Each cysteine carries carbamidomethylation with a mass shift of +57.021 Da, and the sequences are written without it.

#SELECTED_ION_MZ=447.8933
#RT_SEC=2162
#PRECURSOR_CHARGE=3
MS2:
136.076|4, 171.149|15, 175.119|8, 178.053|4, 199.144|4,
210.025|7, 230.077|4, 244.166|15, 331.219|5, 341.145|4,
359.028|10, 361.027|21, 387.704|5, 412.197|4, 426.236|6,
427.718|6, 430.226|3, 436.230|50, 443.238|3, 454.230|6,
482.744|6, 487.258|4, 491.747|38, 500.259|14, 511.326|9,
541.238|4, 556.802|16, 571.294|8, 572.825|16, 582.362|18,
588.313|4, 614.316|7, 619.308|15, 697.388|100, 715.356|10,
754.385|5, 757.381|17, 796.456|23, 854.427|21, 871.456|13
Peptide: NDIQPWQERR (confidence 0.99)
Elemental formula: C57H88N20O18 | Theoretical neutral mass: 1340.6585 Da | Precursor error: -0.4 ppm | Share of listed intensity explained: 43% | Cleavages seen: 7 of 9 | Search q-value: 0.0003 | Source protein: Photosystem II CP43 reaction center protein (psbC, P10898) | Residues: 370-379 | Species: Chlamydomonas reinhardtii | Stretches of unproven order: W6-E8
Peaks accounted for: 175.119 is y1 | 331.219 is y2 | 387.704 is y5++ | 871.456 is y6 | 436.230 is y6++ | 500.259 is y7++ | 556.802 is y8++ | 614.316 is y9++ | 230.077 is b2 | 443.238 is y3-NH3 | 571.294 is y4-NH3 | 757.381 is y5-NH3 | 854.427 is y6-NH3 | 427.718 is y6-NH3++ | 491.747 is y7-NH3++ | 412.197 is internal-QPW | 454.230 is internal-DIQP | 541.238 is internal-PWQE
Another precursor seems to contribute: VVDAGPLPK (2+), giving 199.144 is b2 | 244.166 is y2 | 511.326 is y5 | 582.362 is y6 | 697.388 is y7 | 796.456 is y8

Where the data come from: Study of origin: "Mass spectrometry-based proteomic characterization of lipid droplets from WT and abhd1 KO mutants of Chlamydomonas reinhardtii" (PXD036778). Organism: Chlamydomonas reinhardtii. Experimental condition: material: isolated lipid droplets; treatment: nitrogen starvation; genotype: wild type. Enzyme used for proteolysis: trypsin. Measured on Q Exactive HF.